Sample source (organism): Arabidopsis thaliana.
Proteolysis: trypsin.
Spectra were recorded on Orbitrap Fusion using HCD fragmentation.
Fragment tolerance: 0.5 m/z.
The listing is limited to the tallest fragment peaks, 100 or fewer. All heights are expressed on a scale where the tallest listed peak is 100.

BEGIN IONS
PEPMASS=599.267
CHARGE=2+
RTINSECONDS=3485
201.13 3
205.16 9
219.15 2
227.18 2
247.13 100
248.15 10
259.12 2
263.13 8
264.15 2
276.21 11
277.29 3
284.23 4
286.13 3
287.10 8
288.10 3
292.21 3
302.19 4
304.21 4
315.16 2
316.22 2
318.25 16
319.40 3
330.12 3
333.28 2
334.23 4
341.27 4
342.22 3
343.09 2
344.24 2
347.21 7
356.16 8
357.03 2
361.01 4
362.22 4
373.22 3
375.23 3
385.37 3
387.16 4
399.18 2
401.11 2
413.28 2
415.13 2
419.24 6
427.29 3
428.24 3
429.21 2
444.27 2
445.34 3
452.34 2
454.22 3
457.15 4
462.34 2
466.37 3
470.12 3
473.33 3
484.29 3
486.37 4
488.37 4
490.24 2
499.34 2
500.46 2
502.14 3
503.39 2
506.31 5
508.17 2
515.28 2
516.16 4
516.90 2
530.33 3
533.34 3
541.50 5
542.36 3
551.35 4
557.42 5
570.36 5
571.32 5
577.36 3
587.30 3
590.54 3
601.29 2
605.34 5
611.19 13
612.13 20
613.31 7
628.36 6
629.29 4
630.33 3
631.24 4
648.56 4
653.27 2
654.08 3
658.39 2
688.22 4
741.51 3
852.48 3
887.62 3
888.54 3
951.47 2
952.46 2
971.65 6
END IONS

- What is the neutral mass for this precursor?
  Applying (m/z − 1.00728) × 2 yields 1196.519 Da.

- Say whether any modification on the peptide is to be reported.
  Yes. The peptide carries the following: oxidation on M2.

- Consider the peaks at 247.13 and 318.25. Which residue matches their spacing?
  Observed difference: 71.12. Matching residue: alanine (A). Residue mass: 71.04.

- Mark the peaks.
  - 247.13: y2 +PM
- 318.25: y3 +A
- 205.16: b2 +GM(+15.99)
- 304.21: b3 +V
- 419.24: b4 +D
- 506.31: b5 +S
- 605.34: b6 +V
- 951.47: b9 +FQA
- 587.30: b6-H2O
- 276.21: a3

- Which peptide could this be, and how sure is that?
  {"GM(+15.99)VDSVFQAPM": 0.99}

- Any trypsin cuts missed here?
  None were missed.